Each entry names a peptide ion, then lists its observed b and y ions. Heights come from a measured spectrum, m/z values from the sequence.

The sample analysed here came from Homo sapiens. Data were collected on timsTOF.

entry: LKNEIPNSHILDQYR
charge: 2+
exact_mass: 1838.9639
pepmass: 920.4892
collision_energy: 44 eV
mz: [356.229, 466.241, 485.272, 581.268, 598.356, 694.352, 695.409, 807.436, 944.495, 1031.527, 1033.542, 1145.570, 1146.627, 1242.623, 1259.711, 1374.738, 1484.749]
rel_int: [39, 29, 20, 14, 100, 36, 35, 23, 20, 24, 4, 25, 9, 70, 9, 20, 10]
assignment: ["b3", "y3", "b4", "y4", "b5", "y5", "b6", "y6", "y7", "y8", "b9", "y9", "b10", "y10", "b11", "b12", "y12"]

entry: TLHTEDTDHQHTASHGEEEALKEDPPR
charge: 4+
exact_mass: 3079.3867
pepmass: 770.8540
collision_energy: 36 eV
mz: [352.198, 369.224, 453.246, 582.288, 592.301, 613.294, 658.287, 708.811, 741.389, 798.363, 854.473, 913.390, 1183.595]
rel_int: [69, 95, 92, 66, 98, 59, 89, 100, 96, 27, 22, 95, 47]
assignment: ["b3", "y3", "b4", "b5", "y10^2", "y5", "b11^2", "b12^2", "y6", "b7", "y7", "b8", "y10"]

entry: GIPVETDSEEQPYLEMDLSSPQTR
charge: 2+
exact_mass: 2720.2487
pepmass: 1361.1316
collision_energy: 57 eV
mz: [501.278, 675.342, 788.426, 799.383, 1185.527, 1276.620, 1536.736]
rel_int: [51, 100, 61, 11, 50, 91, 53]
assignment: ["y4", "y6", "y7", "b8", "b11", "y11", "y13"]

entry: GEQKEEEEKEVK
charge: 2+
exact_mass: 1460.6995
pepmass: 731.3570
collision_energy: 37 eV
mz: [246.181, 375.224, 443.225, 503.319, 572.267, 701.310, 761.404, 830.353, 890.447, 959.395, 1019.489, 1087.490, 1147.584, 1216.533, 1275.643]
rel_int: [100, 92, 77, 61, 54, 66, 24, 65, 24, 33, 88, 84, 59, 62, 25]
assignment: ["y2", "y3", "b4", "y4", "b5", "b6", "y6", "b7", "y7", "b8", "y8", "b9", "y9", "b10", "y10"]

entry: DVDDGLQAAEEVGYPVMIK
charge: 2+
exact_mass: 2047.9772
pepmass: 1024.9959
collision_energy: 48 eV
mz: [260.197, 391.237, 445.157, 502.178, 587.359, 615.262, 743.321, 750.422, 807.443, 814.358, 885.395, 906.512, 1014.437, 1035.554, 1164.597, 1235.634, 1299.570, 1306.671, 1434.730, 1658.754]
rel_int: [32, 26, 29, 64, 100, 37, 22, 29, 30, 41, 23, 48, 37, 41, 32, 14, 23, 21, 18, 37]
assignment: ["y2", "y3", "b4", "b5", "y5", "b6", "b7", "y6", "y7", "b8", "b9", "y8", "b10", "y9", "y10", "y11", "b13", "y12", "y13", "b16"]

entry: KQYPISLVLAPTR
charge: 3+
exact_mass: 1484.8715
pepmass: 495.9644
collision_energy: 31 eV
mz: [373.219, 420.224, 444.257, 517.277, 557.337, 557.341, 630.361, 656.387, 656.409, 717.393, 769.493, 830.477, 856.525, 929.545, 1066.662]
rel_int: [74, 51, 94, 8, 55, 100, 73, 38, 75, 48, 48, 60, 56, 95, 8]
assignment: ["y3", "b3", "y4", "b4", "b10^2", "y5", "b5", "b12^2", "y6", "b6", "y7", "b7", "y8", "b8", "y10"]

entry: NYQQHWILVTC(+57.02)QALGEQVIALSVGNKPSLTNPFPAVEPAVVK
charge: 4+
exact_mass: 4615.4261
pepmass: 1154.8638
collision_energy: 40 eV
mz: [455.274, 513.340, 534.231, 577.334, 634.356, 642.382, 786.375, 821.893, 833.464, 857.369, 878.435, 909.540, 970.453, 971.467, 983.044, 1032.578, 1035.497, 1076.094, 1085.031, 1132.636, 1141.573, 1153.662, 1168.155, 1177.092, 1233.634, 1277.150, 1326.684]
rel_int: [12, 54, 42, 58, 58, 32, 56, 100, 73, 18, 37, 96, 42, 39, 43, 53, 29, 53, 14, 7, 53, 39, 71, 37, 66, 51, 28]
assignment: ["y9^2", "y5", "b4", "y11^2", "y12^2", "y6", "b12^2", "b13^2", "y16^2", "b6", "b14^2", "y9", "b7", "b16^2", "y19^2", "y20^2", "b17^2", "y21^2", "b18^2", "y22^2", "b19^2", "y11", "y23^2", "b20^2", "b21^2", "b22^2", "b23^2"]

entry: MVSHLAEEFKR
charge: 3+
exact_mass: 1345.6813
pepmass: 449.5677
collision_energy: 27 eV
mz: [446.748, 450.282, 515.277, 558.793, 579.325, 639.328, 708.367, 779.405, 892.489, 1116.580]
rel_int: [67, 50, 59, 100, 60, 53, 68, 21, 80, 10]
assignment: ["y7^2", "y3", "y8^2", "y9^2", "y4", "b6", "y5", "y6", "y7", "y9"]

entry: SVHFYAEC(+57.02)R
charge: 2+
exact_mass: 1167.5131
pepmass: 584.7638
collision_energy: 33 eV
mz: [324.167, 335.150, 471.235, 535.229, 634.298, 698.293, 845.361, 982.420, 994.409]
rel_int: [84, 58, 36, 41, 62, 49, 100, 52, 83]
assignment: ["b3", "y2", "b4", "y4", "b5", "y5", "y6", "y7", "b8"]

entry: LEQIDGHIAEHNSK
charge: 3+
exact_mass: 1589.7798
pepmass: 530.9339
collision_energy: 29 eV
mz: [234.145, 348.188, 371.193, 468.238, 485.247, 496.749, 554.263, 610.805, 614.289, 674.834, 685.326, 739.355, 793.384, 798.410, 935.469, 992.491, 1107.518]
rel_int: [21, 64, 63, 62, 32, 69, 84, 100, 66, 67, 19, 67, 44, 39, 43, 17, 39]
assignment: ["y2", "y3", "b3", "y8^2", "y4", "y9^2", "y10^2", "y11^2", "y5", "y12^2", "y6", "y13^2", "b7", "y7", "y8", "y9", "y10"]

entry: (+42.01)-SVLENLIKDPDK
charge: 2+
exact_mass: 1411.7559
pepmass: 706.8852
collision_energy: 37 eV
mz: [262.140, 342.202, 471.245, 698.372, 715.398, 942.525, 1071.568]
rel_int: [89, 60, 69, 100, 30, 86, 49]
assignment: ["y2", "b3", "b4", "b6", "y6", "y8", "y9"]

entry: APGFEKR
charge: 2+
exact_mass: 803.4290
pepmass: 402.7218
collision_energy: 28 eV
mz: [373.187, 432.257, 579.325, 636.346, 733.399]
rel_int: [48, 76, 57, 100, 72]
assignment: ["b4", "y3", "y4", "y5", "y6"]

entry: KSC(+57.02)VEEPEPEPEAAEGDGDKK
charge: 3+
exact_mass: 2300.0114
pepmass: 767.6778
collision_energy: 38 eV
mz: [275.208, 367.163, 376.165, 390.235, 410.196, 415.689, 445.714, 447.256, 475.233, 480.211, 528.737, 558.762, 562.283, 593.258, 604.276, 619.305, 623.283, 641.785, 671.810, 706.306, 733.319, 736.331, 741.824, 748.347, 784.857, 819.384, 830.371, 849.379, 890.421, 959.414, 963.434, 1013.913, 1019.464, 1043.449, 1056.467, 1086.965, 1116.517, 1185.509, 1245.559, 1342.612]
rel_int: [14, 13, 23, 5, 14, 18, 25, 12, 11, 18, 24, 100, 14, 16, 25, 30, 14, 14, 52, 19, 81, 16, 13, 28, 15, 14, 12, 14, 21, 69, 13, 12, 17, 22, 5, 2, 19, 17, 9, 8]
assignment: ["y2", "b6^2", "b3", "y3", "y8^2", "b7^2", "y9^2", "y4", "b4", "b8^2", "b9^2", "y11^2", "y5", "b10^2", "b5", "y6", "y12^2", "b11^2", "y13^2", "b12^2", "b6", "y14^2", "b13^2", "y7", "y15^2", "y8", "b7", "y16^2", "y9", "b8", "y18^2", "b19^2", "y10", "y19^2", "b9", "y20^2", "y11", "b10", "y12", "y13"]

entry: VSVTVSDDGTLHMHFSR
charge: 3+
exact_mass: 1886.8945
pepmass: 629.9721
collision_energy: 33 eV
mz: [286.176, 407.693, 409.219, 464.235, 486.292, 543.269, 546.278, 600.783, 658.296, 677.319, 701.812, 751.346, 801.870, 803.378, 814.378, 851.404, 857.399, 927.462, 1028.509, 1085.531, 1402.617]
rel_int: [42, 50, 41, 45, 41, 93, 49, 60, 55, 58, 100, 63, 51, 51, 59, 47, 28, 45, 40, 44, 7]
assignment: ["b3", "y6^2", "y3", "y7^2", "b5", "y9^2", "y4", "y10^2", "y11^2", "y5", "y12^2", "y13^2", "y14^2", "b8", "y6", "y15^2", "b16^2", "y7", "y8", "y9", "y12"]